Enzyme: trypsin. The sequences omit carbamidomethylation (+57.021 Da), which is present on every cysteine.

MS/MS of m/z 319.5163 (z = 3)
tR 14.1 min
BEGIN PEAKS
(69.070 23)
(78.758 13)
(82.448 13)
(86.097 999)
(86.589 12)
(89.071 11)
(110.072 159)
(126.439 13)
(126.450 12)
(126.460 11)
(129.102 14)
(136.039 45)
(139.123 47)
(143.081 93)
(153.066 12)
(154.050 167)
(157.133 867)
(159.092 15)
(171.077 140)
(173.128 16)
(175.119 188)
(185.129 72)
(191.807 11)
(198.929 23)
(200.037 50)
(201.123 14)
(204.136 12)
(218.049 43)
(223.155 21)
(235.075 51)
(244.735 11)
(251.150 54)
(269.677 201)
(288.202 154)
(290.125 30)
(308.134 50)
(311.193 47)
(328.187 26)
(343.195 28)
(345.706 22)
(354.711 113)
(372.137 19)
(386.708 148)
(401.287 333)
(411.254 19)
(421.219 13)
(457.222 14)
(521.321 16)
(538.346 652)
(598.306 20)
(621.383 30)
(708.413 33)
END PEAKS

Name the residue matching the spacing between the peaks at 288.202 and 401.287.
The match is leucine or isoleucine (L/I): gap 113.085, residue mass 113.084.

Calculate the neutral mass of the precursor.
955.527 Da, calculated as (m/z − 1.00728) × 3.

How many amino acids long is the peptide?
8 residues long.

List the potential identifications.
AISM[Oxidation]HLLR
Match confidence: 99%

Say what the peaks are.
175.119 (y1); 288.202 (y2); 401.287 (y3); 538.346 (y4); 269.677 (y4 2+); 343.195 (y5 2+); 386.708 (y6 2+); 185.129 (b2); 521.321 (y4-NH3); 621.383 (y5-CH4SO); 311.193 (y5-CH4SO 2+); 708.413 (y6-CH4SO); 354.711 (y6-CH4SO 2+); 157.133 (a2); 173.128 (int. IS-CO); 201.123 (int. IS); 223.155 (int. HL-CO); 235.075 (int. SM[Oxidation]); 251.150 (int. HL); 372.137 (int. SM[Oxidation]H); 86.097 (L/I immonium); 110.072 (H immonium)